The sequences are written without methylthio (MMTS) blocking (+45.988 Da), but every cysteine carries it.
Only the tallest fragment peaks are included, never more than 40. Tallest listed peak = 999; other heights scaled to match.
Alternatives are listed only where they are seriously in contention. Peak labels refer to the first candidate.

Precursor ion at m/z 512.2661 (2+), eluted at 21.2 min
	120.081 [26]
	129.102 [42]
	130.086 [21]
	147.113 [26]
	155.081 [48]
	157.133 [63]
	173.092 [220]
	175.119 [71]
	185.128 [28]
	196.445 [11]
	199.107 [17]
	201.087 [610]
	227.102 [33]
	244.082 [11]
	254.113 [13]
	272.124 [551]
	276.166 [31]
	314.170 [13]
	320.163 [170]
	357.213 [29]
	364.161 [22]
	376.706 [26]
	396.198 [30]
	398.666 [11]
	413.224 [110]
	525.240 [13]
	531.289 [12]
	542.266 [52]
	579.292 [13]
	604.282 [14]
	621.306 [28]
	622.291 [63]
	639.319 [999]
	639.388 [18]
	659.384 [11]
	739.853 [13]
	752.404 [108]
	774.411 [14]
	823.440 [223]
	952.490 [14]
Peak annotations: 157.133 = internal AL-CO; 173.092 = a2; 175.119 = y1; 185.128 = internal AL; 199.107 = internal PE-CO; 201.087 = b2; 227.102 = internal PE; 254.113 = b3-H2O; 272.124 = b3; 276.166 = y2; 314.170 = internal EAL; 320.163 = y5^2; 364.161 = internal PEH; 376.706 = y6^2; 396.198 = y3-NH3; 413.224 = y3; 525.240 = y4-NH3; 542.266 = y4; 621.306 = y5-H2O; 622.291 = y5-NH3; 639.319 = y5; 752.404 = y6; 823.440 = y7; 952.490 = y8
Top hit: AEALPEHTR
Match probability: 90%
Calculated mass: 1022.5145 Da | Precursor error: +3.1 ppm | Matched intensity: 92% | Bonds covered: 8 of 8 | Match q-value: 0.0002 | Protein: NPH3 domain-containing protein (Mp_5g17270, A0AAF6BJA3) | Protein's organism: Marchantia polymorpha | Residues whose order the peaks leave open: none

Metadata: The sample material stems from Marchantia polymorpha. Protease used: trypsin. Note that the data were acquired on Orbitrap Exploris 480 with HCD fragmentation.